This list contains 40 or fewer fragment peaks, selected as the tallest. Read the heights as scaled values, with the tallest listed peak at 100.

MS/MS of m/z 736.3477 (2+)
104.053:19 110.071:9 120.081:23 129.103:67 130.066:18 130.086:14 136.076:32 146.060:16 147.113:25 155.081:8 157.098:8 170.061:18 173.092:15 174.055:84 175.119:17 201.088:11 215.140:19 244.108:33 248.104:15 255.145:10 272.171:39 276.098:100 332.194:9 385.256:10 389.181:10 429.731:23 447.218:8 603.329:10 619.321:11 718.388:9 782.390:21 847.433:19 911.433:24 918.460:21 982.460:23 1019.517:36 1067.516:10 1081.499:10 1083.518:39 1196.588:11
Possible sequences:
1. GW[Dioxidation]ITAEYSM[Oxidation]LPR | 0.90
Modified residues: dioxidation on W2 and oxidation on M9
Formula: C65H98N16O21S
Error: -0.3 ppm
Explained intensity: 56%
Backbone bonds with an ion: 9 of 11
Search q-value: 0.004
Protein's organism: Bacillus subtilis
Measured neutral mass: 1470.681 Da
Residues whose order the peaks leave open: G1-W2, S8-M9
Identified fragments: 175.119: y1, 272.171: y2, 385.256: y3, 619.321: y5, 782.390: y6, 911.433: y7, 982.460: y8, 1083.518: y9, 1196.588: y10, 276.098: b2, 389.181: b3, 255.145: y2-NH3, 718.388: y6-CH4SO, 847.433: y7-CH4SO, 447.218: y7-H2O++, 1019.517: y9-CH4SO, 248.104: a2, 155.081: internal TA-H2O, 173.092: internal TA, 201.088: internal AE, 215.140: internal IT, 104.053: immonium M, 136.076: immonium Y

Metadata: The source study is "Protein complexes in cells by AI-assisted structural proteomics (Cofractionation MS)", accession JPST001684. The sample was sourced from Bacillus subtilis subsp. subtilis str. 168. Sample conditions: strain: 168. Protease for the digest: trypsin. Data acquired on Q Exactive.